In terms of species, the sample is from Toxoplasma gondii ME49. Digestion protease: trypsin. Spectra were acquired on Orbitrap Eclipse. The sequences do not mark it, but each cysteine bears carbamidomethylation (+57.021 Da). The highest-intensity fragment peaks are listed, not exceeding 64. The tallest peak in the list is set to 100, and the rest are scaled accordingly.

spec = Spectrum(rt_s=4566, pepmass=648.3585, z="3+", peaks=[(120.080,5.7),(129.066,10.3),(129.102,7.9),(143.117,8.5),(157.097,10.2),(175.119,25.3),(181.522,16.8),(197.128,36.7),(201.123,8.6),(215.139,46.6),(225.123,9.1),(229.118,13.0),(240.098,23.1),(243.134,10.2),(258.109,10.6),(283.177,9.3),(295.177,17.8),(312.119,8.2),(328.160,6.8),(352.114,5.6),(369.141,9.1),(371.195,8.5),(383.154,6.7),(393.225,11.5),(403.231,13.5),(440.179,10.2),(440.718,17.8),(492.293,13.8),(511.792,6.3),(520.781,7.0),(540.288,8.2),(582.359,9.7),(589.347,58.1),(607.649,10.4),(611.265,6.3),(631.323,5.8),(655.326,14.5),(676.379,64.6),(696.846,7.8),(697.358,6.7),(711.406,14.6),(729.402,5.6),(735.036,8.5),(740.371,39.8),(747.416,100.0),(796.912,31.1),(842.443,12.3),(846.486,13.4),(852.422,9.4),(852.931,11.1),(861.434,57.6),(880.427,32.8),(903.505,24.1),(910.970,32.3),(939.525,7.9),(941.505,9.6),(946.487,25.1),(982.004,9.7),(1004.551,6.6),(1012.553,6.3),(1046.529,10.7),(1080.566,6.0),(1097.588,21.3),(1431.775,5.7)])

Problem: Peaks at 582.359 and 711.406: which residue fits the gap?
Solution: The observed gap, 129.047, agrees with the residue mass of glutamate (E), 129.043.

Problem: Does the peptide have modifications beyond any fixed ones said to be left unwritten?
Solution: No modification to report.

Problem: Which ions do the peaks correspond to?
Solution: 120.08 is imm(F), 157.10 is a_2, 175.12 is y_1, 283.18 is internal PGK, 295.18 is y_5^2+, 393.23 is y_3, 492.29 is y_4, 520.78 is b_10^2+, 540.29 is b_11-18^2+, 582.36 is b_6, 589.35 is y_5, 676.38 is y_6, 711.41 is b_7, 729.40 is y_7-18, 747.42 is y_7, 846.49 is y_8, 903.51 is y_9, 939.53 is b_9, 1004.55 is y_10, 1080.57 is b_11-17, 1097.59 is b_11

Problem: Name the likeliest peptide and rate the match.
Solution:
1. SPGKLVELDTGVASPVFAR (prob. 99%)